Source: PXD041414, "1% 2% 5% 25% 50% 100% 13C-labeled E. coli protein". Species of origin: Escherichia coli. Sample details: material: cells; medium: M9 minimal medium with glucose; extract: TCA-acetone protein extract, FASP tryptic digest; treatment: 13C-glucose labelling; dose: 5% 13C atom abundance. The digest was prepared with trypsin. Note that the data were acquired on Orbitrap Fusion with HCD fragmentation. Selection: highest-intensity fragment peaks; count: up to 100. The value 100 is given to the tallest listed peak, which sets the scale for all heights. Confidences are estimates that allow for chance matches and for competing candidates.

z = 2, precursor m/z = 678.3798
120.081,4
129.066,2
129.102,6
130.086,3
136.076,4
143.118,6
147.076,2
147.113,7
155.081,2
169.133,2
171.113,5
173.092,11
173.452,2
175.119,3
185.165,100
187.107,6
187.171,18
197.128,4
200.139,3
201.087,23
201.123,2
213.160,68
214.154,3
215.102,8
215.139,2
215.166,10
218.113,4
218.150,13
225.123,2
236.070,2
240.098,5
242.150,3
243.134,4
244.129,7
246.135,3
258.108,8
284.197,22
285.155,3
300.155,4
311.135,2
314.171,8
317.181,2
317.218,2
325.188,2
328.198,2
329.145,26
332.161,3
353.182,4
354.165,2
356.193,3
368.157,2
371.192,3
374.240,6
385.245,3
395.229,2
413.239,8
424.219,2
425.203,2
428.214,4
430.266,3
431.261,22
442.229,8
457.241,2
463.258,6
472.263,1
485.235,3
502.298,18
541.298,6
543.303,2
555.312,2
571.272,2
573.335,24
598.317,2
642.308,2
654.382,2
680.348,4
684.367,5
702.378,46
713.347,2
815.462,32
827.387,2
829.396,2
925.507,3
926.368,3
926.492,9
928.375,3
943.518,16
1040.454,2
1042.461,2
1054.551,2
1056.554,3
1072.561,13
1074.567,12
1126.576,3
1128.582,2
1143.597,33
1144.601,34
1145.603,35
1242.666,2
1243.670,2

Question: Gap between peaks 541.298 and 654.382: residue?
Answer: The residue mass of leucine or isoleucine (L/I) is 113.084, which matches the gap of 113.084.

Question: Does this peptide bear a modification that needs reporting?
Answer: None.

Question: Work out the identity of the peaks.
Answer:
147.113  y1
218.150  y2
317.218  y3
374.240  y4
431.261  y5
502.298  y6
573.335  y7
702.378  y8
815.462  y9
943.518  y10
472.263  y10^2
1072.561  y11
1143.597  y12
1242.666  y13
213.160  b2
284.197  b3
413.239  b4
541.298  b5
654.382  b6
129.102  y1-H2O
130.086  y1-NH3
200.139  y2-H2O
201.123  y2-NH3
684.367  y8-H2O
926.492  y10-NH3
463.258  y10-H2O^2
1054.551  y11-H2O
1126.576  y12-NH3
395.229  b4-H2O
185.165  a2
385.245  a4
129.066  int. AG
143.118  int. VA-CO
171.113  int. VA
173.092  int. AE-CO
201.087  int. AE
214.154  int. QI-CO
215.139  int. IE-CO
225.123  int. IE-H2O
240.098  int. EQ-H2O
242.150  int. QI
243.134  int. IE
258.108  int. EQ
285.155  int. AGGV
300.155  int. VAE
311.135  int. AEQ-H2O
314.171  int. IEA
329.145  int. AEQ
353.182  int. EQI-H2O
371.192  int. EQI
428.214  int. VAEQ
442.229  int. AEQI
1144.601  y12+i
1145.603  y12+2i
1243.670  y13+i

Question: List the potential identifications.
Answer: LVAEQIEAAGGVAK
How sure: secure, 99%

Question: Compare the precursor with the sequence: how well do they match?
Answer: Expected m/z 678.3801; deviation -0.4 ppm.

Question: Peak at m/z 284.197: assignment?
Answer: m/z 284.197 is assigned as b3, that is, the first 3 residues (LVA), charge 1+.